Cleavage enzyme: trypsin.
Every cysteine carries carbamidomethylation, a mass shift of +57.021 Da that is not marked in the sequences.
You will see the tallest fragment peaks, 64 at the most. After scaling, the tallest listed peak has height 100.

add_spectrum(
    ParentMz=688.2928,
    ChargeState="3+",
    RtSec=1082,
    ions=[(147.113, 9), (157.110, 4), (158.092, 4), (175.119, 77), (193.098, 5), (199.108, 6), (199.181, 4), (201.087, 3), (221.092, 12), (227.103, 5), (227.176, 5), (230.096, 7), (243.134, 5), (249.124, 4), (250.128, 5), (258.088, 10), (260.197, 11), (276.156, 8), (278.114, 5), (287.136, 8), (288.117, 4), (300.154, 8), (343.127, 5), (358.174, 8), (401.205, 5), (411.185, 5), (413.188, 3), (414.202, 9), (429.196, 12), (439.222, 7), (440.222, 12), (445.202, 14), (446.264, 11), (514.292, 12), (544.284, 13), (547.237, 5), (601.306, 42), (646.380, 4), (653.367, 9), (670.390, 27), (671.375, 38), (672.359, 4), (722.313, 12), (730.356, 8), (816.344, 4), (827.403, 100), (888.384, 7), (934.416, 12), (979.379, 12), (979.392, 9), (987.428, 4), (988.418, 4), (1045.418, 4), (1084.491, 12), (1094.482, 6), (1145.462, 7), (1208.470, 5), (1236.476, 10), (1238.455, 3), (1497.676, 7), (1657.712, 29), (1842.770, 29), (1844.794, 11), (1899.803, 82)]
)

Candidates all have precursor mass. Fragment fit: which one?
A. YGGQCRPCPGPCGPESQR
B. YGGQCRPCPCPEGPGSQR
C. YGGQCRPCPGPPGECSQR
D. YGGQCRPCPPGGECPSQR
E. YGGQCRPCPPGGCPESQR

B. Matching the b and y ions to the spectrum gives 11 for A, 17 for B, 11 for C, 11 for D and 11 for E.

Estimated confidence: near certain, 99%
Fragment annotation: 827.40: y8; 1899.80: y17; 175.12: y1; 601.31: y6; 1657.71: y14; 1842.77: y16; 445.20: internal-QCR; 544.28: y5; 1084.49: y10; 221.09: b2; 722.31: b6; 1236.48: b10; 414.20: y8^2; 979.39: b8; 730.36: y7; 1497.68: y13; 199.11: internal-PE-CO; 193.10: a2; 227.10: internal-PE; 1208.47: a10; 278.11: b3; 157.11: y1-H2O; 158.09: y1-NH3; 987.43: y9